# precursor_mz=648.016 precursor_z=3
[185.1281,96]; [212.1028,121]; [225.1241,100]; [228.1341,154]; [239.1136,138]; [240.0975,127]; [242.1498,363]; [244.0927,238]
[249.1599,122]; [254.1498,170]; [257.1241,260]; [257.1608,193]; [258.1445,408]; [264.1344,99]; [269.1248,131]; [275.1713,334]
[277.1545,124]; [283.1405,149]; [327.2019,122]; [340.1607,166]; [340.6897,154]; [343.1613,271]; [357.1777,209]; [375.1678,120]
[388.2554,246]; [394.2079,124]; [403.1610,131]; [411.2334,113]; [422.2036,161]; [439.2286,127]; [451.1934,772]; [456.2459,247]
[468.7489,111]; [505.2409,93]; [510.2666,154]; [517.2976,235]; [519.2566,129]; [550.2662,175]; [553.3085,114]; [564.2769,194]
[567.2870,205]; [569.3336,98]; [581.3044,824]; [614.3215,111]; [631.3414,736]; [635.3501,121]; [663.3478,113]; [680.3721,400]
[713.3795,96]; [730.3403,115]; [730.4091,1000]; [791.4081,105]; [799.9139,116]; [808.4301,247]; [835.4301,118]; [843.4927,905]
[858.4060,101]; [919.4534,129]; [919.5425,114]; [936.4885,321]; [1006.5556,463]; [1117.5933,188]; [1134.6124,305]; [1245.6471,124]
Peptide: IQGPNAVQQYLVNEIQK (prob. 99%)
Modifications: none | Share of listed intensity explained: 73% | Backbone bonds with an ion: 12 of 16 | From protein: DNA-directed RNA polymerase subunit beta' (rpoC, Q8KG14) | Organism: Chlorobaculum tepidum
Explained peaks:
[185.1281,96] none; [212.1028,121] internal PN; [225.1241,100] b2-17; [228.1341,154] internal VQ; [239.1136,138] none; [240.0975,127] none; [242.1498,363] b2; [244.0927,238] internal NE
[249.1599,122] internal YL-28; [254.1498,170] none; [257.1241,260] internal QQ; [257.1608,193] y2-18; [258.1445,408] y2-17; [264.1344,99] none; [269.1248,131] internal GPN; [275.1713,334] y2
[277.1545,124] internal YL; [283.1405,149] internal QGP; [327.2019,122] internal LVN; [340.1607,166] internal GPNA; [340.6897,154] none; [343.1613,271] internal VNE; [357.1777,209] internal NEI; [375.1678,120] none
[388.2554,246] y3; [394.2079,124] none; [403.1610,131] none; [411.2334,113] none; [422.2036,161] none; [439.2286,127] none; [451.1934,772] none; [456.2459,247] internal LVNE
[468.7489,111] none; [505.2409,93] none; [510.2666,154] b5; [517.2976,235] y4; [519.2566,129] internal VQQY; [550.2662,175] none; [553.3085,114] a6; [564.2769,194] b6-17
[567.2870,205] none; [569.3336,98] none; [581.3044,824] b6; [614.3215,111] none; [631.3414,736] y5; [635.3501,121] none; [663.3478,113] b7-17; [680.3721,400] b7
[713.3795,96] y6-17; [730.3403,115] none; [730.4091,1000] y6; [791.4081,105] b8-17; [799.9139,116] none; [808.4301,247] b8; [835.4301,118] none; [843.4927,905] y7
[858.4060,101] none; [919.4534,129] none; [919.5425,114] none; [936.4885,321] b9; [1006.5556,463] y8; [1117.5933,188] y9-17; [1134.6124,305] y9; [1245.6471,124] y10-17

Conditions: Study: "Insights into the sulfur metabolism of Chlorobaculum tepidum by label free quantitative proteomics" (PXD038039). Origin (species): Chlorobaculum tepidum TLS. Recorded for this sample: material: whole cell lysate; time: 40 hours post incubation. Digestion enzyme: trypsin. Fragmentation by HCD.